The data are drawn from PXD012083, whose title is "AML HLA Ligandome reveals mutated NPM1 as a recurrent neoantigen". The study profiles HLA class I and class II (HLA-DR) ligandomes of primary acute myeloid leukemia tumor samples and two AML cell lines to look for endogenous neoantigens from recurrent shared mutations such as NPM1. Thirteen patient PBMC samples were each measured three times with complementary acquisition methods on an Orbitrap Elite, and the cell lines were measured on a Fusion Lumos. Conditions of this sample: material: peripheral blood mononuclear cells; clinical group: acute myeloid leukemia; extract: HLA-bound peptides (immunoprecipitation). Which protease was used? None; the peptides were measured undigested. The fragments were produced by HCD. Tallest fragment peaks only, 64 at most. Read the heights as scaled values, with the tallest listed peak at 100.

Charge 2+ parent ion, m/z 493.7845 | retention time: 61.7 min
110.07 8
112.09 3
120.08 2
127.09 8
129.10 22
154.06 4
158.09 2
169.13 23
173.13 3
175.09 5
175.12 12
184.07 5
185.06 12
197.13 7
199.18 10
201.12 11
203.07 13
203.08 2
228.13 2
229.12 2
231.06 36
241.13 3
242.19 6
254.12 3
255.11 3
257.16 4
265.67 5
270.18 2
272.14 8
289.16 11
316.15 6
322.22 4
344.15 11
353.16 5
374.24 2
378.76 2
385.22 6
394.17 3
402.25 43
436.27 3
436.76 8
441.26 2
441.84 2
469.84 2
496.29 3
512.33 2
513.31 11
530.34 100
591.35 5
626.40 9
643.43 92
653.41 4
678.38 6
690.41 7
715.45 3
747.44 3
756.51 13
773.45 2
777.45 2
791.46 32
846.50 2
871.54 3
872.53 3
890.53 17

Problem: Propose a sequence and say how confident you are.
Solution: DDIIKLNR (confidence 99%)

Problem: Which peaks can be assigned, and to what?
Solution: 175.12 = y1+ | 289.16 = y2+ | 402.25 = y3+ | 530.34 = y4+ | 265.67 = y4++ | 643.43 = y5+ | 322.22 = y5++ | 756.51 = y6+ | 378.76 = y6++ | 871.54 = y7+ | 436.27 = y7++ | 231.06 = b2+ | 344.15 = b3+ | 158.09 = y1-NH3+ | 272.14 = y2-NH3+ | 385.22 = y3-NH3+ | 512.33 = y4-H2O+ | 513.31 = y4-NH3+ | 257.16 = y4-NH3++ | 626.40 = y5-NH3+ | 203.07 = a2+ | 316.15 = a3+ | 201.12 = int. DI-CO | 228.13 = int. LN | 229.12 = int. DI | 242.19 = int. IK | 112.09 = Imm-R-NH3

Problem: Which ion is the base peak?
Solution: The peak at m/z 530.34 is assigned to y4+, which represents the last 4 residues (KLNR), charge 1+.

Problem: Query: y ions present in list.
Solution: y1, y2, y3, y4, y5, y6 and y7.

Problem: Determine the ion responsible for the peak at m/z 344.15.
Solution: m/z 344.15 corresponds to b3+, i.e. the first 3 residues (DDI), charge 1+.